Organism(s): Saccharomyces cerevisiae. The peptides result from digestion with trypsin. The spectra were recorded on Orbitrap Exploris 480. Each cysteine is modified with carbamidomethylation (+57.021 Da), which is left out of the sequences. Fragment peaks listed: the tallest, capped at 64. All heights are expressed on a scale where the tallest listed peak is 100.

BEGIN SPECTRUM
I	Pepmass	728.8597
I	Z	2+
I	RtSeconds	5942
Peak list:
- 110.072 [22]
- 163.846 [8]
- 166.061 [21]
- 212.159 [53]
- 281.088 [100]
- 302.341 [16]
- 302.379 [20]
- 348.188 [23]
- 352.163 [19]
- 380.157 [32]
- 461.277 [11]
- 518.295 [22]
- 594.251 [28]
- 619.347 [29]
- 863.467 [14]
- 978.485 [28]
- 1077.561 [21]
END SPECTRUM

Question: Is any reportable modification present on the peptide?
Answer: Yes, it carries formylation on the N-terminus.

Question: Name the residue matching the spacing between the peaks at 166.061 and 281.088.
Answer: That is a gap of 115.027, so it matches aspartate (D) (residue mass 115.027).

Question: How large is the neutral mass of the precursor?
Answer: The neutral mass is 1455.705 Da, from (m/z − 1.00728) × 2.

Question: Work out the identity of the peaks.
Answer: y4 = 348.188; y5 +I = 461.277; y6 +G = 518.295; y7 +T = 619.347; y9 +MI = 863.467; y10 +D = 978.485; y11 +V = 1077.561; b1 +[+27.9949]-H = 166.061; b2 +D = 281.088; b3 +V = 380.157; b5 +VD = 594.251; a3 = 352.163; imm(H) = 110.072

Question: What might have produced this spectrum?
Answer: [+27.9949]-HDVVDMITGIGGSK
Certainty: 85%
Alternative assignments: another sequence or form 15%

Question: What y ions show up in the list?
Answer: y4, y5, y6, y7, y9, y10 and y11.